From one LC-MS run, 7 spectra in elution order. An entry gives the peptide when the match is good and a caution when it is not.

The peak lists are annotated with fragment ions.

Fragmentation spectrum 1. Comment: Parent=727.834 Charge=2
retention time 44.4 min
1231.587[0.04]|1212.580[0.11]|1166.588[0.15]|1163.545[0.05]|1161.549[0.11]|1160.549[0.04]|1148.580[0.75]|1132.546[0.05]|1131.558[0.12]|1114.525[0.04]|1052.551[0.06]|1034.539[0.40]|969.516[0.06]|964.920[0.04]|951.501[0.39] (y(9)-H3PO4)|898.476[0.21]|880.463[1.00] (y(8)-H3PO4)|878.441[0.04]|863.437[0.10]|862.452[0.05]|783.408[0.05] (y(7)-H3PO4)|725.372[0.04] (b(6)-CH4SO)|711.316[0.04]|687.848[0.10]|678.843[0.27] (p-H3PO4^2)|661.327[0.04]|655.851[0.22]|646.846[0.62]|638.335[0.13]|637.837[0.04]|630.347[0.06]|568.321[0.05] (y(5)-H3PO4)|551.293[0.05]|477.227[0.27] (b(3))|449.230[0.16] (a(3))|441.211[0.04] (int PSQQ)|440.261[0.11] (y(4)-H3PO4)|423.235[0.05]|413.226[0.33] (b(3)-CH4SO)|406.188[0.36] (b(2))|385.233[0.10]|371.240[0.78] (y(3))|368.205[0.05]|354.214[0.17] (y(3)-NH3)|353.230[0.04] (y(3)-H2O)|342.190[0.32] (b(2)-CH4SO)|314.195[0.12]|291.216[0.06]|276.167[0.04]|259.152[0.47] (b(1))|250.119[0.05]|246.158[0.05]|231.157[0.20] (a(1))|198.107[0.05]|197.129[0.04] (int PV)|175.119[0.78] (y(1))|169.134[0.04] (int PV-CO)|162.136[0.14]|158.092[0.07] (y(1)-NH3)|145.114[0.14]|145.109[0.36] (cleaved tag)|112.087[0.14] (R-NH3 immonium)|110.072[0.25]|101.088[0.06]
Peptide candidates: {"(+144.10)-NM(+15.99)APSQQS(+79.97)PVR": "98%"}
Elemental formula: C53[13C]3H96N18[15N]O22PS
Backbone bonds with an ion: 5 of 10

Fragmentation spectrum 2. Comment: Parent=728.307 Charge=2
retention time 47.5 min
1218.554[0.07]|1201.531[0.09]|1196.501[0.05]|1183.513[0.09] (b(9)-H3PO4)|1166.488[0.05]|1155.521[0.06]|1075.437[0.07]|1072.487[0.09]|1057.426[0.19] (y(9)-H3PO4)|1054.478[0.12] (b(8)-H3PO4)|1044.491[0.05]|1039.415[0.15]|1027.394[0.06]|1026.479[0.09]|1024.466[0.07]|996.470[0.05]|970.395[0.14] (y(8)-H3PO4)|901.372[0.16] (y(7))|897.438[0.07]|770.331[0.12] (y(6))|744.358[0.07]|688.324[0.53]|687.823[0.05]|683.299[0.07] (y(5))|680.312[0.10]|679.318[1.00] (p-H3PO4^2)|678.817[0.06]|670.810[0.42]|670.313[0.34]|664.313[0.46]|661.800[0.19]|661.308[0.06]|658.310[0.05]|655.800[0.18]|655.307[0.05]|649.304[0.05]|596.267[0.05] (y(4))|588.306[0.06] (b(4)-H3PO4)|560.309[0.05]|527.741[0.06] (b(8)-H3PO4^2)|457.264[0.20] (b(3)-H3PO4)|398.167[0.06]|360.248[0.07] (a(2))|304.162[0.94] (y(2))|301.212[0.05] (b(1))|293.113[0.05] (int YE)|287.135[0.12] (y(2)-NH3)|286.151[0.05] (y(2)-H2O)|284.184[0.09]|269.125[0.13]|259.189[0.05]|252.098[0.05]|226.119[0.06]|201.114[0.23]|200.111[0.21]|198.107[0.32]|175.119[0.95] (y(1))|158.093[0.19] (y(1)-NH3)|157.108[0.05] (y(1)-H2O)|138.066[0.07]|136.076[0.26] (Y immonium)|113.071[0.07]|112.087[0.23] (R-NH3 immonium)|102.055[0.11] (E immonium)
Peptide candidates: {"(+144.10)-RSS(+79.97)MSSYEER": "95%"}
Elemental formula: C52[13C]3H91N17[15N]O24PS
Backbone bonds with an ion: 7 of 9

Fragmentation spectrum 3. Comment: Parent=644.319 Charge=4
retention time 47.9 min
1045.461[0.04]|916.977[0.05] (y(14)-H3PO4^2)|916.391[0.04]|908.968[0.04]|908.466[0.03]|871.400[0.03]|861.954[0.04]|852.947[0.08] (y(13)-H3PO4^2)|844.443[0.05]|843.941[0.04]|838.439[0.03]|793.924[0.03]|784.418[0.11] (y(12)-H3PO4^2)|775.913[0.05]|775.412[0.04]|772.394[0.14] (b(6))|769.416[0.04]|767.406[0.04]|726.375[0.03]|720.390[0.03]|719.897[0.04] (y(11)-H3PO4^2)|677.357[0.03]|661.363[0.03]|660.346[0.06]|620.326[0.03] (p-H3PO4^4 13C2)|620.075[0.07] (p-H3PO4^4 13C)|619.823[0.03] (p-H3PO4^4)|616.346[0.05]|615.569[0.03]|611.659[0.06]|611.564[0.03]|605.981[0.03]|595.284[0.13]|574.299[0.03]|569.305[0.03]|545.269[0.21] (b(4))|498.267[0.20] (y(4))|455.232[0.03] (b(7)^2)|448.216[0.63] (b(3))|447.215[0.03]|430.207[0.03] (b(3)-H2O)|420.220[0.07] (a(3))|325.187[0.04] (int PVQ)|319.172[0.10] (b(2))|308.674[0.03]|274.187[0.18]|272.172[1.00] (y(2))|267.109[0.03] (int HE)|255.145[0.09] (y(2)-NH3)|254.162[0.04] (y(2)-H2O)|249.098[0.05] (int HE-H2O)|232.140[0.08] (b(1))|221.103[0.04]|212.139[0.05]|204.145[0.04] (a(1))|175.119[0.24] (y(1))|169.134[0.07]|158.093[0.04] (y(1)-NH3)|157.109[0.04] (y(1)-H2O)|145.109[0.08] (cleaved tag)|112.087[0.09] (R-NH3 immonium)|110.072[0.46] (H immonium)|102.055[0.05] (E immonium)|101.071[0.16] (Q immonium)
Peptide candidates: {"(+144.10)-SSEPVQHEENIRK(+144.10)SS(+79.97)PEPR": "80%", "(+144.10)-SSEPVQHEENIRK(+144.10)S(+79.97)SPEPR": "15%"}
Positional isomers that this scan does not fully resolve.

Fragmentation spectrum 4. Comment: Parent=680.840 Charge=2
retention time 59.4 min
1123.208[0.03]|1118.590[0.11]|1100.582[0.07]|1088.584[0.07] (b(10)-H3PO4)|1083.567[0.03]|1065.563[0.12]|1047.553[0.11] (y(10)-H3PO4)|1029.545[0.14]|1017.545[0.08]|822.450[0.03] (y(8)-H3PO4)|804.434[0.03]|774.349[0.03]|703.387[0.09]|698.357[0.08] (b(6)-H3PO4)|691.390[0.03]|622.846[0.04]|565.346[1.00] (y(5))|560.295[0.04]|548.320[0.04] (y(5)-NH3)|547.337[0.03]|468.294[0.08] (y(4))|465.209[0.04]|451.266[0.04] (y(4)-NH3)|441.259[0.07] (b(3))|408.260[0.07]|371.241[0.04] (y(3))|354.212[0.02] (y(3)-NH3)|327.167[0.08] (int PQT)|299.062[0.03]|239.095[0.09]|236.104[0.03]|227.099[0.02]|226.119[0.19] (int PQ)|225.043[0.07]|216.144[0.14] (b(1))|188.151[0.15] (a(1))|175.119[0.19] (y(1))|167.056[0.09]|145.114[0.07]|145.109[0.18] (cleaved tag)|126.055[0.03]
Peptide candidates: {"(+144.10)-APQTSS(+79.97)PPPVR": "80%", "(+144.10)-APQTS(+79.97)SPPPVR": "10%", "(+144.10)-APQT(+79.97)SSPPPVR": "5%"}
Positional isomers that this scan does not fully resolve.

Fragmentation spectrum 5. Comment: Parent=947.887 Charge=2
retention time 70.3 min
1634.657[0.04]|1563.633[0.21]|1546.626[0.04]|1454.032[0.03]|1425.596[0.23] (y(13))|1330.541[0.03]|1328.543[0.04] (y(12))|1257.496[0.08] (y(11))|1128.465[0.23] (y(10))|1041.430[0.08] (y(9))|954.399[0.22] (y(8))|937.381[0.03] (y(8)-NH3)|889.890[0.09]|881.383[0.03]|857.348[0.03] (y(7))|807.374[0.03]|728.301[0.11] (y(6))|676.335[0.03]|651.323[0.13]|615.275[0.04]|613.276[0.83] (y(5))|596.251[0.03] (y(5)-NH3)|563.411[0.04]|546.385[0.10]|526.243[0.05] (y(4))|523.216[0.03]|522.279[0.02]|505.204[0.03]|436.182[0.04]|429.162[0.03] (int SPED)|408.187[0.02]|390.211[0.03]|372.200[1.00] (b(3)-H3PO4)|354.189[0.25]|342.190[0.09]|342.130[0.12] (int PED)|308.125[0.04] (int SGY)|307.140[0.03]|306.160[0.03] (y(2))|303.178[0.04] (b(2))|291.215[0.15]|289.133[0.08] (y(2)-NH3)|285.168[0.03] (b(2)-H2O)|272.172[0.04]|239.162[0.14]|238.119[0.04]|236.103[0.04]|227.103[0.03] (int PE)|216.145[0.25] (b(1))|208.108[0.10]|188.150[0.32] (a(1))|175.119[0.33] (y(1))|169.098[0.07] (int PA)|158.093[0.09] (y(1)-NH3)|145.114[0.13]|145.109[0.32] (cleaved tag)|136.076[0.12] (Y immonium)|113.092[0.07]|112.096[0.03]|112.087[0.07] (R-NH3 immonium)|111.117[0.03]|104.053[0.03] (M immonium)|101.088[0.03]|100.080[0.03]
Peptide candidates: {"(+144.10)-ASS(+79.97)PAESSPEDSGYMR": "99%"}
Elemental formula: C71[13C]3H116N20[15N]O33PS
Backbone bonds with an ion: 14 of 15

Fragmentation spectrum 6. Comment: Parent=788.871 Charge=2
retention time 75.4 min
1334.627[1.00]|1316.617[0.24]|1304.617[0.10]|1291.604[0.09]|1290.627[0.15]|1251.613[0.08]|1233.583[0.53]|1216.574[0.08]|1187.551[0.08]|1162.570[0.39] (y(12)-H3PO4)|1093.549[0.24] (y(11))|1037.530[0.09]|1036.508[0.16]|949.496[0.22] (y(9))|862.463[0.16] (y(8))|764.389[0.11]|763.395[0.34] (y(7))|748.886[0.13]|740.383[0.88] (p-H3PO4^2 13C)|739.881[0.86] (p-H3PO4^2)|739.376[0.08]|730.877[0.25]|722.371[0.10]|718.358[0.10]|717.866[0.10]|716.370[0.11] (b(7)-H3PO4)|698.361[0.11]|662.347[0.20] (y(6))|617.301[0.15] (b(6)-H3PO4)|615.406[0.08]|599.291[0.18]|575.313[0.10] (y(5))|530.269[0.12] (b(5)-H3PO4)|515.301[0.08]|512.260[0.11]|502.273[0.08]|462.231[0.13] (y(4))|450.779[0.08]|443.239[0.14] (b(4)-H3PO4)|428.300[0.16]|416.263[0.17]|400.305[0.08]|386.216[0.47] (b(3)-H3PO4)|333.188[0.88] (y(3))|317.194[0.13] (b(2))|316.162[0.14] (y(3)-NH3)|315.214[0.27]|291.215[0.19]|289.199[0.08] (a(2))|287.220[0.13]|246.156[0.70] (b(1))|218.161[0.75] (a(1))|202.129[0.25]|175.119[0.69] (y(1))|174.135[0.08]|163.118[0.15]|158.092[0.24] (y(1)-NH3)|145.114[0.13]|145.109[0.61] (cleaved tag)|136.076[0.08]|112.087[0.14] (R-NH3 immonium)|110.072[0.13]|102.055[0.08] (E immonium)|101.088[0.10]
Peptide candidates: {"(+144.10)-TAS(+79.97)GSSVTSLEGTR": "98%"}
Elemental formula: C57[13C]3H106N18[15N]O28P
Backbone bonds with an ion: 11 of 13

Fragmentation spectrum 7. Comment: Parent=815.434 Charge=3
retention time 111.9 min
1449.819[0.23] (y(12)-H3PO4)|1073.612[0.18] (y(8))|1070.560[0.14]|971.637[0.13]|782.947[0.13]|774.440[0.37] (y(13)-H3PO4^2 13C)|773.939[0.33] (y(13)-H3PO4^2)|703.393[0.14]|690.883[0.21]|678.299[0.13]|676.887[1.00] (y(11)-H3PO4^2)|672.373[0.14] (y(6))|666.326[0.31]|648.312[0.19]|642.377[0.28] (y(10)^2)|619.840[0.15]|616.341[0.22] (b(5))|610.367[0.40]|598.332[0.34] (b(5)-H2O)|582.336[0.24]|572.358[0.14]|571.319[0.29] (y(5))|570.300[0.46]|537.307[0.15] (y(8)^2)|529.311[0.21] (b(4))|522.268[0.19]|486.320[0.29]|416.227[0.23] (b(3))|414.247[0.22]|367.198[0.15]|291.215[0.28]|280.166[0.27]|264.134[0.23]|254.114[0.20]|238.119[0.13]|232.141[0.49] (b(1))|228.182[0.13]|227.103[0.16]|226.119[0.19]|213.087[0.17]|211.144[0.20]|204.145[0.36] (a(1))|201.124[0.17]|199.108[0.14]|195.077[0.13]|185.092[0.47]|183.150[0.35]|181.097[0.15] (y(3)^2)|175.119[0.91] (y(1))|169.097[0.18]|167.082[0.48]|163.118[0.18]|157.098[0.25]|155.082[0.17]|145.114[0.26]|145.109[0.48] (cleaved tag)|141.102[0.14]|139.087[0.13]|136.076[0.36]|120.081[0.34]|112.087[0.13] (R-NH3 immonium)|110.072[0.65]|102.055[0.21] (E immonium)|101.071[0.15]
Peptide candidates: {"(+144.10)-SPSLSPSPPS(+79.97)PIEK(+144.10)TPLGER": "50%", "(+144.10)-SPSLSPS(+79.97)PPSPIEK(+144.10)TPLGER": "35%", "other": "15%"}
Positional isomers that this scan does not fully resolve.

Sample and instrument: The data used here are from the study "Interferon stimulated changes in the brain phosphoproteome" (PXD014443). The sample was sourced from Mus musculus. The proteins were cleaved with trypsin. The spectra were recorded on Q Exactive.